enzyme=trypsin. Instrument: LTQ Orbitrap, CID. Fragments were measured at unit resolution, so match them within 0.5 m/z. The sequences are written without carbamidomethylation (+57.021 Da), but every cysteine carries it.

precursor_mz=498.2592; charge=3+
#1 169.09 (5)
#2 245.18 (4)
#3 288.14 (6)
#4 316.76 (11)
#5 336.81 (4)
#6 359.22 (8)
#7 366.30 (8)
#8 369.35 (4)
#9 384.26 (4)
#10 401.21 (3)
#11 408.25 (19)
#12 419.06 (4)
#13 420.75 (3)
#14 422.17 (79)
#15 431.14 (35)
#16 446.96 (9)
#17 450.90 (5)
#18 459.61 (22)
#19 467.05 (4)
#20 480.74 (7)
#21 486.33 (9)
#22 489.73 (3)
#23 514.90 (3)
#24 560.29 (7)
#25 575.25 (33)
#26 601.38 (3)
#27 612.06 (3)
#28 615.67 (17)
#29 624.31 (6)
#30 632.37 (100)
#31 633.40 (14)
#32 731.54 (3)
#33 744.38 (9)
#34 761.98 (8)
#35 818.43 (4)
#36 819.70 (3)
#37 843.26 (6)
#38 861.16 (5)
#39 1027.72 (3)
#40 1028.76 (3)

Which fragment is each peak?
m/z 575.25: y5
m/z 632.37: y6
m/z 316.76: y6^2
m/z 366.30: y7^2
m/z 818.43: y8
m/z 467.05: y9^2
m/z 245.18: b2
m/z 446.96: b4
m/z 560.29: b5
m/z 761.98: b7
m/z 861.16: b8
m/z 431.14: b8^2
m/z 459.61: b9^2
m/z 624.31: b12^2
m/z 843.26: b8-H2O
m/z 422.17: b8-H2O^2
m/z 419.06: a4
m/z 633.40: y6 M+1

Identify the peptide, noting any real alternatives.
1) LMAMIDSVGPMTVK [0.99]

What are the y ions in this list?
y5, y6, y7, y8 and y9.

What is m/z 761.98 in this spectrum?
Identity of m/z 761.98: b7 - the first 7 residues (LMAMIDS), charge 1+.

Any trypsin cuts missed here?
No missed sites.

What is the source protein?
Testis-expressed protein 101 (Tex101, Q9JMI7), residues 194 to 207.